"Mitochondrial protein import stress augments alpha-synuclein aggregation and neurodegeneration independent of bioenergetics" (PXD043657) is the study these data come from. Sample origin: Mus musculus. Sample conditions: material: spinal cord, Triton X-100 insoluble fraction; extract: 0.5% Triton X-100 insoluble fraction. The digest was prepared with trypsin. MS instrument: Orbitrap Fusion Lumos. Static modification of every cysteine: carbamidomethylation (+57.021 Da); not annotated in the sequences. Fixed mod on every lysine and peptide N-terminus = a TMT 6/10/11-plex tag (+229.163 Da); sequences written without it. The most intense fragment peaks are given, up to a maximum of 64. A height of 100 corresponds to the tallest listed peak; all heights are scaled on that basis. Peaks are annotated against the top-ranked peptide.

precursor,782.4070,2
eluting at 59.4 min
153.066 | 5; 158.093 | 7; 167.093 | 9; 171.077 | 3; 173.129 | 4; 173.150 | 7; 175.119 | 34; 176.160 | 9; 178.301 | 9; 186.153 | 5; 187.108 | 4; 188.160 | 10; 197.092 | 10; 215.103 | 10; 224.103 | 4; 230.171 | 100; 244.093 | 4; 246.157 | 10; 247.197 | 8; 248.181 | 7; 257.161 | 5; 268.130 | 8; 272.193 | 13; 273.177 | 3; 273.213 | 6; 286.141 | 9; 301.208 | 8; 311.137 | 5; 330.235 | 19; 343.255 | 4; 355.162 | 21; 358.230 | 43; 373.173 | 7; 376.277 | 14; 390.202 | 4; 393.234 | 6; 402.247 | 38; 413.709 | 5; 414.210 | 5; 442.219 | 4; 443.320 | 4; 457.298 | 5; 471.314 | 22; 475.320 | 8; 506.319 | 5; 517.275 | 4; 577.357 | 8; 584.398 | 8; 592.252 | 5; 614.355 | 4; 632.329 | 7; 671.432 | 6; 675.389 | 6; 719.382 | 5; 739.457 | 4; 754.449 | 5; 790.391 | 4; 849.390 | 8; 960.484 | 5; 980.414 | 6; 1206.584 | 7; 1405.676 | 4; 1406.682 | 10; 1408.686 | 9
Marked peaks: 158.093: y1-NH3; 175.119: y1; 230.171: whole tag; 244.093: internal DGA; 257.161: y2-NH3; 330.235: a1; 358.230: b1; 402.247: y4; 443.320: a2; 471.314: b2; 517.275: y5; 584.398: b3; 671.432: b4; 980.414: y9; 1206.584: y11
Proposed peptide: QLISCSEDGAVR [0.99]
Monoisotopic mass: 1562.7925 Da
Precursor mass error: +4.4 ppm
Bond coverage: 7 of 11
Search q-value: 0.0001
Species: Mus musculus
Precursor neutral mass: 1562.799 Da